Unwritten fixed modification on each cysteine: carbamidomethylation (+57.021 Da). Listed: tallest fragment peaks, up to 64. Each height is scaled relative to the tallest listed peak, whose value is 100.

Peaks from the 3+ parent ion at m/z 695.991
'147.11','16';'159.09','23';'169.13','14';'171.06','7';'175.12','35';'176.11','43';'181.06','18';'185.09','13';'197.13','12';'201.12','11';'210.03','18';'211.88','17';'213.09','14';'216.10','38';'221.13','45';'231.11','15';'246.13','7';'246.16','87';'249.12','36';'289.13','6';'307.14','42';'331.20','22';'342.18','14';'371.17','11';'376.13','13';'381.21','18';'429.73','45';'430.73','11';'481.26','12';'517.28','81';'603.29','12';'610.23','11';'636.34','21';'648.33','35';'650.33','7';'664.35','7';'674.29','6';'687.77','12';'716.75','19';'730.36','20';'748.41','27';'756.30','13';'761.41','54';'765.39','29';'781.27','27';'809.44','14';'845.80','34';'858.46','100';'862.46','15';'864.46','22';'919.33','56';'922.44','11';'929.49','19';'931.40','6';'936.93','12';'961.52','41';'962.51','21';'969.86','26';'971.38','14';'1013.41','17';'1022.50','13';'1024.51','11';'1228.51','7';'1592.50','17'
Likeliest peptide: SQCLEDHTWAPPFPICK - secure
Modified residues: only the fixed ones; Formula: C93H136N24O27S2; Theoretical neutral mass: 2084.9448 Da; Intensity explained: 33%; Species: Homo sapiens; Neutral mass: 2084.951 Da
Peak labels:
147.11,y(1)
159.09,imm(W)
216.10,b(2)
289.13,y(2)-H2O
307.14,y(2)
342.18,internal-PPF
371.17,internal-PIC
376.13,b(3)
381.21,y(6)++
429.73,y(7)++
517.28,y(4)
664.35,y(5)
761.41,y(6)
858.46,y(7)
929.49,y(8)
1228.51,b(10)

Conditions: The sample under study is from Homo sapiens. Conditions of this sample: material: aortic valve leaflet; extract: 4 M guanidine hydrochloride extract (core matrisome), deglycosylated. Proteolytic enzyme: trypsin. Precursors were fragmented using HCD; instrument: Q Exactive HF.